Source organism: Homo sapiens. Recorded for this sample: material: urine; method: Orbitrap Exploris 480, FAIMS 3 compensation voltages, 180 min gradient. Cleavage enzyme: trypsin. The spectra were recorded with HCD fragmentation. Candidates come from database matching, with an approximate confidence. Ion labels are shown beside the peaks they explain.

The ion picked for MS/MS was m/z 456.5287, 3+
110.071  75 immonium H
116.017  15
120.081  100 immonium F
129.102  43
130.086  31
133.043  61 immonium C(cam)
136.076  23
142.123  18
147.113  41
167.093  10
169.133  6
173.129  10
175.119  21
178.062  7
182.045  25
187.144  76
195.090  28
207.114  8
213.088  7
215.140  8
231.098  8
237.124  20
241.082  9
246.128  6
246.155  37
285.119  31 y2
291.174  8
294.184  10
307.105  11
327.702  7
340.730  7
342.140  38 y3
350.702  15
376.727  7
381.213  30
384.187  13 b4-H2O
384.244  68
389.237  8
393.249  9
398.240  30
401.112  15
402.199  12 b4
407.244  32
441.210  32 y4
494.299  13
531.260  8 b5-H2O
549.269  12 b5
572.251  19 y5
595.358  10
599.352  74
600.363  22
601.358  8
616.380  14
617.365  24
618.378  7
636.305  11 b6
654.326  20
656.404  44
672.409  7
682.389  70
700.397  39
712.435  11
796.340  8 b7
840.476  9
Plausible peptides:
1. KGDTFSC[Carbamidomethyl]MVGHE	firm
Molecular formula: C56H86N16O20S2 | Precursor mass error: -0.2 ppm | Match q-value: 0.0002 | Protein match: Immunoglobulin heavy constant alpha 1 (IGHA1, P01876) | Position in protein: 307-318 | Cleavage: one end was not made by the enzyme | Stretches of unproven order: K1-T4, H11-E12